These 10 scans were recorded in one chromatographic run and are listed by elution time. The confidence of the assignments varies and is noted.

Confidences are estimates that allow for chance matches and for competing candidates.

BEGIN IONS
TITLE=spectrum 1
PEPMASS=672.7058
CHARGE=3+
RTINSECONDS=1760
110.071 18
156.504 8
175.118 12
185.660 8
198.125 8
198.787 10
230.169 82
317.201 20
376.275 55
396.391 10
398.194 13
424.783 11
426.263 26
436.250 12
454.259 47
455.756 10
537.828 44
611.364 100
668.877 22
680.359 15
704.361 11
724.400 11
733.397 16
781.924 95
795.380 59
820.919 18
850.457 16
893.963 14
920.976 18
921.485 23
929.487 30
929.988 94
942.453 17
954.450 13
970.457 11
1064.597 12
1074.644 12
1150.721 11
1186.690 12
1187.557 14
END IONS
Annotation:
y1+ +K[TMT6plex]	376.28
y3++ +K[TMT6plex]D	424.78
y5+ +PE	1074.64
y5++	537.83
y6++ +F	611.36
y7++ +D	668.88
y8++ +E	733.40
y9++ +P	781.92
y10++ +H	850.46
b1+ +[TMT6plex]-S	317.20
b2+ +H	454.26
b4+ +PE	680.36
b5+ +D	795.38
b5++	398.19
b6+ +F	942.45
b10++	820.92
b2-H2O+	436.25
a2+	426.26
H immonium	110.07
cleaved tag	230.17
Top candidate: [TMT6plex]-SHPEDFPEK[TMT6plex]DK[TMT6plex]
Certainty: confident
Other candidates: none found

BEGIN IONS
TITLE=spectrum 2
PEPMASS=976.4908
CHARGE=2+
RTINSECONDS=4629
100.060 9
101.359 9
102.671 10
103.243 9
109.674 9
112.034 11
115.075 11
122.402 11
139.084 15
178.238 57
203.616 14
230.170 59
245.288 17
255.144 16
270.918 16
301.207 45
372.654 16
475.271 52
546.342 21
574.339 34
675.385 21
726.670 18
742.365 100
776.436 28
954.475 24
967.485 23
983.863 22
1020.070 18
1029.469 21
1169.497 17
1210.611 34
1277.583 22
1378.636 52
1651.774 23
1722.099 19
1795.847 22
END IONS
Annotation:
y6+	742.37
y9+ +TGE	1029.47
y11+ +TF	1277.58
y12+ +T	1378.64
y15+ +SSV	1651.77
b1+ +[TMT6plex]-A	301.21
b3+ +SS	475.27
b4+ +V	574.34
b5+ +T	675.39
b6+ +T	776.44
b10+	1210.61
y2-NH3+	255.14
a4+	546.34
prec-H2O++	967.49
cleaved tag	230.17
Top candidate: [TMT6plex]-ASSVTTFTGEPNVC[Carbamidomethyl]PR
Certainty: fairly confident
Other candidates: none found

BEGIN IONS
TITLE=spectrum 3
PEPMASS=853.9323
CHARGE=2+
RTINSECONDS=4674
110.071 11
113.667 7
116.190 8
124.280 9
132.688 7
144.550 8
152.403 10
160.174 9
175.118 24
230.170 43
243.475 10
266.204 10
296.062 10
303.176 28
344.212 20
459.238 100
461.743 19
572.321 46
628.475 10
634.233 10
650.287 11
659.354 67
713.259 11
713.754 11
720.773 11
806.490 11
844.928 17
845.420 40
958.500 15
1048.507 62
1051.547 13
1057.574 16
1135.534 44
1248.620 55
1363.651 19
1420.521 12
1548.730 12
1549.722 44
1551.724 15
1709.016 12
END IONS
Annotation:
y1+ +R	175.12
y3+ +GA	303.18
y6+ +MSE	650.29
y10+	1048.51
y11+ +S	1135.53
y12+ +L	1248.62
y13+ +D	1363.65
b1+ +[TMT6plex]-N	344.21
b2+ +D	459.24
b3+ +L	572.32
b4+ +S	659.35
b7+ +PTT	958.50
b8+ +V	1057.57
prec-H2O++	844.93
prec-NH3++	845.42
cleaved tag	230.17
Top candidate: [TMT6plex]-NDLSPTTVMSEGAR
Certainty: confident
Other candidates: none found

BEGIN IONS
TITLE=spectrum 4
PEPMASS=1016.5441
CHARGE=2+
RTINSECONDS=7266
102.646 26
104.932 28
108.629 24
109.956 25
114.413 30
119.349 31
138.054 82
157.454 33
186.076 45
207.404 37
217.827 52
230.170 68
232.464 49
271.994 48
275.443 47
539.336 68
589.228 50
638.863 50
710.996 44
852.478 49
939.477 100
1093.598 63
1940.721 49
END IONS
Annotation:
y2+ +YK[TMT6plex]	539.34
y6+	939.48
b6+	852.48
b8+ +LQ	1093.60
cleaved tag	230.17
Top candidate: [TMT6plex]-SYTITGLQPGMDYK[TMT6plex]
Certainty: tentative
Other candidates: none found

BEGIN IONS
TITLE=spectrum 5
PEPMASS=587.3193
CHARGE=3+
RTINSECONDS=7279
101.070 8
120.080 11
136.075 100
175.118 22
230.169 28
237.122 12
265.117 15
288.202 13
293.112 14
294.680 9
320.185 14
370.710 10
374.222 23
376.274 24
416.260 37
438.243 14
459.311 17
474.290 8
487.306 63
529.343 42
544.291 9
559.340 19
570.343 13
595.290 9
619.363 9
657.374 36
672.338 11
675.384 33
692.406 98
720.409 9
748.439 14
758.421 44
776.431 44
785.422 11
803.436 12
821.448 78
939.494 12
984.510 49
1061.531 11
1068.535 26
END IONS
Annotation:
y1+ +R	175.12
y2+ +L	288.20
y3+ +Q	416.26
y4+ +L	529.34
y5+ +Y	692.41
y6+ +E	821.45
y7+ +Y	984.51
b2+ +[TMT6plex]-SG	374.22
b3+ +I	487.31
b5+ +TS	675.38
b6+ +T	776.43
b7+ +Y	939.49
b8+ +E	1068.54
y6-H2O+	803.44
b4-H2O+	570.34
b5-H2O+	657.37
b6-H2O+	758.42
a3+	459.31
a6+	748.44
TY-CO internal	237.12
TY internal	265.12
YE internal	293.11
Q immonium	101.07
Y immonium	136.08
cleaved tag	230.17
Top candidate: [TMT6plex]-SGITSTYEYLQLR
Certainty: confident
Other candidates: none found

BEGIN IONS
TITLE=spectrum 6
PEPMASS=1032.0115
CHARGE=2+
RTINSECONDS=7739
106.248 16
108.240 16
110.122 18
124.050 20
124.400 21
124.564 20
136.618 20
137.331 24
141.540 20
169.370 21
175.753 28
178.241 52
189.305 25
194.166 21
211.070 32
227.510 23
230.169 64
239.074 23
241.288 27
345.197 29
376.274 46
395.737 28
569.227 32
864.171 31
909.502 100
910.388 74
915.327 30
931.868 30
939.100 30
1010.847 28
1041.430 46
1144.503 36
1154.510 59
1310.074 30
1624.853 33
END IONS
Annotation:
y1+ +K[TMT6plex]	376.27
y5+	909.50
b1+ +[TMT6plex]-D	345.20
b6+	910.39
b7+ +M	1041.43
b8+ +L	1154.51
cleaved tag	230.17
Top candidate: [TMT6plex]-DYNC[Carbamidomethyl]GAMLPYIC[Carbamidomethyl]K[TMT6plex]
Certainty: fairly confident
Other candidates: none found

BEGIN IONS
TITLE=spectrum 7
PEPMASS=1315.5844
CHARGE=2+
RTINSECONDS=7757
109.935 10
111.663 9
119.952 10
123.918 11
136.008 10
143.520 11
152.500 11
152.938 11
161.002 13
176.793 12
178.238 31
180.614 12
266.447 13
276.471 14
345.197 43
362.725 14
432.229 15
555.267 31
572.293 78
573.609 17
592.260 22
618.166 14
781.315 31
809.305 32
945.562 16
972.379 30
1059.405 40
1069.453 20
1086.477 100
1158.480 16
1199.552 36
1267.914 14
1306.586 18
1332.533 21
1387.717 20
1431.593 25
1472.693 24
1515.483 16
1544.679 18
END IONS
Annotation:
y4+	572.29
y9+	1086.48
y10+ +L	1199.55
y13+ +SSV	1472.69
b1+ +[TMT6plex]-D	345.20
b2+ +S	432.23
b3+ +C[Carbamidomethyl]	592.26
b5+ +GC[Carbamidomethyl]	809.31
b6+ +Y	972.38
b7+ +S	1059.41
b8+ +V	1158.48
b10+ +SS	1332.53
b11+ +V	1431.59
b12+ +L	1544.68
y4-NH3+	555.27
y9-NH3+	1069.45
a5+	781.32
prec-H2O++	1306.59
Top candidate: [TMT6plex]-DSC[Carbamidomethyl]GC[Carbamidomethyl]YSVSSVLPGC[Carbamidomethyl]AEPWNR
Certainty: confident
Other candidates: none found

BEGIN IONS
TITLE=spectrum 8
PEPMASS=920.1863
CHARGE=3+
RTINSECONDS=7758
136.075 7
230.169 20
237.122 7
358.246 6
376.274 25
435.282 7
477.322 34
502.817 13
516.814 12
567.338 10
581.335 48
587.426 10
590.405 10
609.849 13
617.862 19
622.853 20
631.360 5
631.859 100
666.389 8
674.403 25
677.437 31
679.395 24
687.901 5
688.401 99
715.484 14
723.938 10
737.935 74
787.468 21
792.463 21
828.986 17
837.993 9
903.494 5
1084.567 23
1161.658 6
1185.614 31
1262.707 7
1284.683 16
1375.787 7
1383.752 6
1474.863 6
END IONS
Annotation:
y1+ +K[TMT6plex]	376.27
y2+ +T	477.32
y3+ +I	590.41
y4+ +S	677.44
y5+ +D	792.46
y7+ +YE	1084.57
y8+ +T	1185.61
y9+ +V	1284.68
y10+ +V	1383.75
b1+ +[TMT6plex]-K[TMT6plex]	587.43
b2+ +Q	715.48
b2++	358.25
b4++ +PG	435.28
b5++ +Y	516.81
b6+ +E	1161.66
b6++	581.34
b7+ +T	1262.71
b7++	631.86
b8+ +L	1375.79
b8++	688.40
b9+ +V	1474.86
b9++	737.94
b10++ +V	787.47
b11++ +T	837.99
y6-H2O+	903.49
b7-H2O++	622.85
b8-H2O++	679.40
b11-H2O++	828.99
Y immonium	136.08
cleaved tag	230.17
Top candidate: [TMT6plex]-K[TMT6plex]QPGYETLVVTYEDSITK[TMT6plex]
Certainty: confident
Other candidates: none found

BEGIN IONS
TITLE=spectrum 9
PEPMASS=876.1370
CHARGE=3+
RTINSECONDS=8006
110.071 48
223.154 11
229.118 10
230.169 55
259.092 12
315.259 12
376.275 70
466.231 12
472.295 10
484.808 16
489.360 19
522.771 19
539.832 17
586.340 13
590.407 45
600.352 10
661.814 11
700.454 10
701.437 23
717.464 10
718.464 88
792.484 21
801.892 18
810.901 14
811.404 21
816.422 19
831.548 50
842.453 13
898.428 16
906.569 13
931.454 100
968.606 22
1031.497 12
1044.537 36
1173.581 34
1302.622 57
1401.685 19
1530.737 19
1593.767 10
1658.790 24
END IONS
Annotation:
y1+ +K[TMT6plex]	376.28
y2+ +I	489.36
y3+ +T	590.41
y4+ +Q	718.46
y5+ +I	831.55
y6+ +H	968.61
y6++	484.81
b2+ +[TMT6plex]-LE	472.30
b3+ +N	586.34
b5+ +TE	816.42
b6+ +D	931.45
b7+ +I	1044.54
b8+ +E	1173.58
b9+ +E	1302.62
b10+ +V	1401.69
b11+ +E	1530.74
b12+ +Q	1658.79
b13++ +H	898.43
y4-H2O+	700.45
y4-NH3+	701.44
y7-H2O++	539.83
a1+	315.26
DI internal	229.12
EE internal	259.09
H immonium	110.07
cleaved tag	230.17
Top candidate: [TMT6plex]-LENTEDIEEVEQHIQTIK[TMT6plex]
Certainty: confident
Other candidates: none found

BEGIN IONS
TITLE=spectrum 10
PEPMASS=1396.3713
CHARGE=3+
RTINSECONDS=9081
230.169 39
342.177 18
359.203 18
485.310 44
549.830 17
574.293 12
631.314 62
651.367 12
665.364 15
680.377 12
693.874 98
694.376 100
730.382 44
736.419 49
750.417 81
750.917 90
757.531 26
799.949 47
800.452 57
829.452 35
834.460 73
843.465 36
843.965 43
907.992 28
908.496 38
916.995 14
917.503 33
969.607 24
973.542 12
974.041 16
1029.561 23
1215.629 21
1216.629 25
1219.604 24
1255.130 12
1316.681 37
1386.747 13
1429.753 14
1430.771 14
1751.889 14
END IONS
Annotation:
y3+ +PSR	359.20
y6+ +GGT	574.29
y7+ +G	631.31
y8+ +V	730.38
y9+ +V	829.45
y11+ +TV	1029.56
y13+ +GE	1215.63
y14+ +T	1316.68
y15+ +I	1429.75
b3+ +[TMT6plex]-IGK[TMT6plex]	757.53
b5+ +PD	969.61
b5++	485.31
b6++ +E	549.83
b8++ +C[Carbamidomethyl]A	665.36
b9+ +G	1386.75
b9++	693.87
b10++ +I	750.42
b11++ +V	799.95
b12++ +S	843.47
b13++ +F	917.00
b14++ +L	973.54
y3-NH3+	342.18
b12-H2O++	834.46
b13-H2O++	907.99
cleaved tag	230.17
b9++ iso1	694.38
b10++ iso1	750.92
b11++ iso1	800.45
b12++ iso1	843.97
b13-H2O++ iso1	908.50
b14++ iso1	974.04
y13+ iso1	1216.63
Top candidate: [TMT6plex]-IGK[TMT6plex]PDEC[Carbamidomethyl]AGIVSFLC[Carbamidomethyl]SEDASYITGETVVVGGGTPSR
Certainty: confident
Other candidates: none found

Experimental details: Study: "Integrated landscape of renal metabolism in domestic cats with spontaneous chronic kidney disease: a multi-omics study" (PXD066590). Sample from Felis catus. Sample conditions: material: kidney cortex. The digestion used trypsin. Instrument = Orbitrap Fusion Lumos.